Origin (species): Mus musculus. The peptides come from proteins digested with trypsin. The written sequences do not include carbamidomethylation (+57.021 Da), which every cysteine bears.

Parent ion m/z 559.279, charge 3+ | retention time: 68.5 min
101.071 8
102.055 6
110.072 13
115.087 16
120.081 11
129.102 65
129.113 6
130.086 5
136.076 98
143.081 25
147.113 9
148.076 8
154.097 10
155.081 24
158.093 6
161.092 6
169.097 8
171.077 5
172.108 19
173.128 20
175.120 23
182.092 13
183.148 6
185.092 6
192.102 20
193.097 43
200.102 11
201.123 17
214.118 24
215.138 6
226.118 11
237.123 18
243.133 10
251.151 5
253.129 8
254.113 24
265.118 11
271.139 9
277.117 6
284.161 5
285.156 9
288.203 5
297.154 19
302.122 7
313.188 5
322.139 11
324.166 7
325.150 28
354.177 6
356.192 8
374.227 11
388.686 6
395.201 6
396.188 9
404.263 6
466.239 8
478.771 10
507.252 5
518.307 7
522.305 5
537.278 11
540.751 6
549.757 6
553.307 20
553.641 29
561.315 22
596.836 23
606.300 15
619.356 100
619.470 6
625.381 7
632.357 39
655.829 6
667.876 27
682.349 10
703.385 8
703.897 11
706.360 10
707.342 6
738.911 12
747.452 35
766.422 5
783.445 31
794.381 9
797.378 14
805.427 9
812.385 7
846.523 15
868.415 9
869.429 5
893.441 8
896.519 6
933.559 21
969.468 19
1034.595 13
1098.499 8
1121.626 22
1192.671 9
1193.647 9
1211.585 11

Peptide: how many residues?
14 residues in total.

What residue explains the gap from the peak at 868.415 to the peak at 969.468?
It works out to 101.053, which fits threonine (T) (residue mass 101.048).

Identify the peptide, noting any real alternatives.
YTTVLETADYDRTK
Probability correct: 99%
Other possibilities: n/a

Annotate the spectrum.
y1 = 147.11; y3 = 404.26; y5 = 682.35; y6 = 797.38; y7 = 868.42; y8 = 969.47; y9 = 1098.50; y9(2+) = 549.76; y10 = 1211.59; y10(2+) = 606.30; y11(2+) = 655.83; y12(2+) = 706.36; b2 = 265.12; y1-H2O = 129.10; y1-NH3 = 130.09; y9-H2O(2+) = 540.75; a2 = 237.12; Imm-E = 102.06; Imm-R = 129.11; Imm-Y = 136.08
Looks chimeric with: QAAAAAASTSVKPIFSR, 3+, precursor 559.31. Ions: y1 = 175.12; b2 = 200.10; b3 = 271.14; y4 = 522.31; y5 = 619.36; y6 = 747.45; y7 = 846.52; y9 = 1034.60; y10 = 1121.63; y11 = 1192.67